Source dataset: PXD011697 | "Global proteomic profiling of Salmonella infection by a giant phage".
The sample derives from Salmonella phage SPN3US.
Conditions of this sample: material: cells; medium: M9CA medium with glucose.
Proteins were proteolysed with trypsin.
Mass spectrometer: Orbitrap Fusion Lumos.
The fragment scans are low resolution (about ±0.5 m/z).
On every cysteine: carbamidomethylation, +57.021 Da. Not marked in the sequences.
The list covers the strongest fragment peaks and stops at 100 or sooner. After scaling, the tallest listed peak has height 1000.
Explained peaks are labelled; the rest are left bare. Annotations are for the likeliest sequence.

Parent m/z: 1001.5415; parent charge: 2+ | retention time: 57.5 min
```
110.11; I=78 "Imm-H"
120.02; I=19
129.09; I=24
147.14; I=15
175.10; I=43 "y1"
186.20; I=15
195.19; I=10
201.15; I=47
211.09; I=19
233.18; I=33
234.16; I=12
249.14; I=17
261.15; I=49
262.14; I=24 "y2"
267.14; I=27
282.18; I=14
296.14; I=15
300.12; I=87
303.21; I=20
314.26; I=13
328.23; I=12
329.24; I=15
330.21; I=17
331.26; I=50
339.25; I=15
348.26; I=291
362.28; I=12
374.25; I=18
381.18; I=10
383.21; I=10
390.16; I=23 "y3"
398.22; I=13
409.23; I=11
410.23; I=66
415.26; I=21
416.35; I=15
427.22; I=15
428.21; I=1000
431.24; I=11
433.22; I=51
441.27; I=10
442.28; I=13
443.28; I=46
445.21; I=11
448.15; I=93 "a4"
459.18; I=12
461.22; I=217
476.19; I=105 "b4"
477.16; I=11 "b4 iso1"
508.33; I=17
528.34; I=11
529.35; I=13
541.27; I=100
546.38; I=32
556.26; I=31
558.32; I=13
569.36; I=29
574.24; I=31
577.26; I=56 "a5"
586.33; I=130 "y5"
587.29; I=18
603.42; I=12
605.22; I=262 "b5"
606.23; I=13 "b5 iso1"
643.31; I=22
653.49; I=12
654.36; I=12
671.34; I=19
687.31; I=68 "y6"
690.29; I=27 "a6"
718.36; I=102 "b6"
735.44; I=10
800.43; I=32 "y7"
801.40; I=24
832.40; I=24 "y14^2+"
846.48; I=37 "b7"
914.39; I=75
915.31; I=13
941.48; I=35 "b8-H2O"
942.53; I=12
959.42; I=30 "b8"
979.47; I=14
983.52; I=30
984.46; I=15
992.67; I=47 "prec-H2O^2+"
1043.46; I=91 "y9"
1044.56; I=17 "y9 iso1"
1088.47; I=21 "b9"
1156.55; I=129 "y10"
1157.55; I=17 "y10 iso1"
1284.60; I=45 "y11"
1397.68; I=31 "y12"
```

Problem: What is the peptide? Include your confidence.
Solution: [Gln->pyro-Glu]-QVQHELKLENITPVQSR
Est. probability: 0.99

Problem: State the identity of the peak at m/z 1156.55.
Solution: m/z 1156.55 is due to y10, that is, the last 10 residues (LENITPVQSR), charge 1+.

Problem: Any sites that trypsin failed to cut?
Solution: It contains 1, located after K7.

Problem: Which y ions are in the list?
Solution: y1, y2, y3, y5, y6, y7, y9, y10, y11, y12 and y14.

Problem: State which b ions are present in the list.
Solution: b4, b5, b6, b7, b8 and b9.